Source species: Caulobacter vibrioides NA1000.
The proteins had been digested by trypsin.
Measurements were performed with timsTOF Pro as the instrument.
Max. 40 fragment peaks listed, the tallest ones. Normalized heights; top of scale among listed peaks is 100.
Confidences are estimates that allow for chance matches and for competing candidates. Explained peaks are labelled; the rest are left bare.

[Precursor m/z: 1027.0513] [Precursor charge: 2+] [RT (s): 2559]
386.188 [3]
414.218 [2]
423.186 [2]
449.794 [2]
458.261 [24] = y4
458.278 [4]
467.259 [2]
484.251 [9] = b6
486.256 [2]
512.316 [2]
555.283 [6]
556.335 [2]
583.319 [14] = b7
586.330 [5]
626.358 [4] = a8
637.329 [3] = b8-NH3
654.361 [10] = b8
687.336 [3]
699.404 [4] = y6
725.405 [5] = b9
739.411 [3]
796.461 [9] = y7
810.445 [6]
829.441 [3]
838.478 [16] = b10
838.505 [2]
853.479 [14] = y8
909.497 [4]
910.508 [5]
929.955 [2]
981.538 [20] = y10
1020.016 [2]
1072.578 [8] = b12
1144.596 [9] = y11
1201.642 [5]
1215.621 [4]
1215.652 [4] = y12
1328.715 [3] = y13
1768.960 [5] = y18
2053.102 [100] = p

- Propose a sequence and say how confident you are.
  VGGAQAVAALAYGAGPIQPVDK
Confidence in the match: high, 99%

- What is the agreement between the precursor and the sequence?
  That is an error of -6.0 ppm, since the calculated m/z is 1027.0575.

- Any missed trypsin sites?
  There are none.

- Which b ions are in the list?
  b6, b7, b8, b9, b10 and b12.

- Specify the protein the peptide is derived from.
  Histidinol dehydrogenase (hisD, Q9A5V1), residues 184 to 205.